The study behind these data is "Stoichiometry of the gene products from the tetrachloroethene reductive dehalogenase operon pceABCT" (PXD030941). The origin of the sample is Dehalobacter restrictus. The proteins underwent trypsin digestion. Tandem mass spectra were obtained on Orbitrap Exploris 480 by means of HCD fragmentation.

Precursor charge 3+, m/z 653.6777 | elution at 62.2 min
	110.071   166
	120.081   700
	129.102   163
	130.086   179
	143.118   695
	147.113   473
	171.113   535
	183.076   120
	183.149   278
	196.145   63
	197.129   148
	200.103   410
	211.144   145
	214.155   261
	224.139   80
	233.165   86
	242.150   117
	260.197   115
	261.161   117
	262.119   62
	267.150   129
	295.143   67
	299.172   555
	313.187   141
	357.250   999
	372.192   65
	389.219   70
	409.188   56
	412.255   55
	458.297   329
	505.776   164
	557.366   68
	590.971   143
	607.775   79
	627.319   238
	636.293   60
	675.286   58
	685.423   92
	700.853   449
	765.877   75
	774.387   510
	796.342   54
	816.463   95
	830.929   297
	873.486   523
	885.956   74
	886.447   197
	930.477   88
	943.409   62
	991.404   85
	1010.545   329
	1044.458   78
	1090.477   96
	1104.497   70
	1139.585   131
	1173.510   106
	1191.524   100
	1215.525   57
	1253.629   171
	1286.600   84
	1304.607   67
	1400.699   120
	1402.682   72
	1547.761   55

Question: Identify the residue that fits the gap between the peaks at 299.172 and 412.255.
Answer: Measured gap 113.083 versus residue mass 113.084: a match to leucine or isoleucine (L/I).

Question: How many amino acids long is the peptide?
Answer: Residues: 17.

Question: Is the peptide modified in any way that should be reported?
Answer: No, none to report.

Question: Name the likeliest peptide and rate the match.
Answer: VAQLFFNEHGMQVTPIK
Match confidence: 0.99

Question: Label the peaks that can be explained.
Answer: y(1) +K 147.113 | y(2) +I 260.197 | y(3) +P 357.250 | y(4) +T 458.297 | y(5) +V 557.366 | y(6) +Q 685.423 | y(7) +M 816.463 | y(8) +G 873.486 | y(9) +H 1010.545 | y(9)²⁺ 505.776 | y(10) +E 1139.585 | y(11) +N 1253.629 | y(11)²⁺ 627.319 | y(12) +F 1400.699 | y(12)²⁺ 700.853 | y(13) +F 1547.761 | y(13)²⁺ 774.387 | y(14)²⁺ +L 830.929 | y(16)²⁺ +AQ 930.477 | b(2) +VA 171.113 | b(3) +Q 299.172 | b(4) +L 412.255 | y(1)-H2O 129.102 | y(1)-NH3 130.086 | y(13)-NH3²⁺ 765.877 | y(15)-H2O²⁺ 885.956 | y(15)-NH3²⁺ 886.447 | a(2) 143.118 | internal PI-CO 183.149 | internal AQ 200.103 | internal PI 211.144 | internal QL-CO 214.155 | internal LF-CO 233.165 | internal QL 242.150 | internal LF 261.161 | internal FN 262.119 | internal FF-CO 267.150 | internal FF 295.143 | internal AQL 313.187 | internal QLF 389.219 | internal FFN 409.188 | imm. H 110.071 | imm. F 120.081

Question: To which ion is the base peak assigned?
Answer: The peak at m/z 357.250 is assigned to y(3), which represents the last 3 residues (PIK), charge 1+.

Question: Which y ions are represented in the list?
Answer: y1, y2, y3, y4, y5, y6, y7, y8, y9, y10, y11, y12, y13, y14 and y16.